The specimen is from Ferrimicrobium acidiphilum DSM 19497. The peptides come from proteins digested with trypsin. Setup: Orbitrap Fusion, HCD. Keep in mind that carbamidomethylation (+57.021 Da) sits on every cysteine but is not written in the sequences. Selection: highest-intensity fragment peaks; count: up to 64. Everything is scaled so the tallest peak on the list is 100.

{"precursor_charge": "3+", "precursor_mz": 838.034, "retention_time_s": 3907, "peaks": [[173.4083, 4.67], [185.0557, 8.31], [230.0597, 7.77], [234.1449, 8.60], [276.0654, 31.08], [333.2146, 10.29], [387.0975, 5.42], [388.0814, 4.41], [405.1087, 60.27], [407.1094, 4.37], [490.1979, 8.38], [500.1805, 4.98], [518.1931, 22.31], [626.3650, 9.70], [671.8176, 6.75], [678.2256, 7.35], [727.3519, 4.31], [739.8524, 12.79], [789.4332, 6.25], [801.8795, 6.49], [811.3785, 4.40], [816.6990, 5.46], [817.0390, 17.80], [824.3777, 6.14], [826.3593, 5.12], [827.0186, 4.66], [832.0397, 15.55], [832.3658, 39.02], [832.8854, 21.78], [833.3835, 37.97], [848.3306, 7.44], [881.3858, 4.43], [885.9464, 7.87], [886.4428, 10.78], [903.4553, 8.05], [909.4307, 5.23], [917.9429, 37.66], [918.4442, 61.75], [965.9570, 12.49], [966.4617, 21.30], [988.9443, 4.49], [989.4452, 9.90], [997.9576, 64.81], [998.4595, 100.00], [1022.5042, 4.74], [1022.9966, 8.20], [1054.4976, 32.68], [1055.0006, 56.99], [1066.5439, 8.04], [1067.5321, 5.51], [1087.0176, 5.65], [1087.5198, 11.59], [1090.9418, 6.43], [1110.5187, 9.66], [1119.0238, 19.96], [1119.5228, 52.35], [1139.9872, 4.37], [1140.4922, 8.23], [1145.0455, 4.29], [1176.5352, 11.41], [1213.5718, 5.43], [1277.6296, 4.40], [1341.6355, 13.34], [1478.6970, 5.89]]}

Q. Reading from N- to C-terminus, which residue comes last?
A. Lysine, symbol K.

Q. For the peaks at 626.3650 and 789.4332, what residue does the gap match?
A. The distance between the peaks is 163.0682, which fits the residue mass of tyrosine (Y), 163.0633.

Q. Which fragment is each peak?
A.
  234.1449 y2 +SK
  333.2146 y3 +V
  626.3650 y6 +GHV
  789.4332 y7 +Y
  1066.5439 y9 +YN
  1213.5718 y10 +M[+15.9949]
  1341.6355 y12 +GA
  1478.6970 y13 +H
  739.8524 y13^2+
  832.8854 y14^2+ +W
  917.9429 y16^2+ +GI
  997.9576 y17^2+ +C
  1054.4976 y18^2+ +L
  1119.0238 y19^2+ +E
  1176.5352 y20^2+ +D
  276.0654 b2 +CD
  405.1087 b3 +E
  518.1931 b4 +L
  678.2256 b5 +C
  848.3306 b7 +GI
  1139.9872 b19^2+
  886.4428 y8-17
  1277.6296 y12-64
  824.3777 y14-17^2+
  885.9464 y16-64^2+
  909.4307 y16-17^2+
  965.9570 y17-64^2+
  988.9443 y17-18^2+
  989.4452 y17-17^2+
  1022.5042 y18-64^2+
  1087.0176 y19-64^2+
  1110.5187 y19-17^2+
  387.0975 b3-18
  500.1805 b4-18
  490.1979 a4
  816.6990 precursor-64^3+
  832.0397 precursor-18^3+
  832.3658 precursor-17^3+
  833.3835 y14^2+ isotope
  918.4442 y16^2+ isotope
  966.4617 y17-64^2+ isotope
  998.4595 y17^2+ isotope
  1055.0006 y18^2+ isotope
  1087.5198 y19-64^2+ isotope
  1119.5228 y19^2+ isotope
  1140.4922 b19^2+ isotope

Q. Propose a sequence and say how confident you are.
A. CDELCGIWHGAM[+15.9949]YNYGHVVSK, high

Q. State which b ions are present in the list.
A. b2, b3, b4, b5, b7 and b19.